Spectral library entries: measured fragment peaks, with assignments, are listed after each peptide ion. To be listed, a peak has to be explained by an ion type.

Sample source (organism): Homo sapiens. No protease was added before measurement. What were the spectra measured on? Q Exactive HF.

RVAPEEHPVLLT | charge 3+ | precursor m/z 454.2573
102.055	39	y1-H2O+
110.071	73	immonium H
112.087	5	immonium R-NH3
120.066	87	y1+
120.080	22	b2-NH3++
169.133	42	internal PV-CO
197.128	28	internal PV
215.139	10	y2-H2O+
233.148	4	y2+
235.119	4	internal HP
310.212	15	internal PVL
327.214	9	b3+
401.204	4	b7-H2O++
401.694	4	b7-NH3++
410.208	100	b7++
458.736	37	b8++
508.269	57	b9++
525.312	5	a5+
553.308	16	b5+
564.810	14	b10++
654.355	9	a6+
682.350	51	b6+
819.410	53	b7+
Probability correct: 99%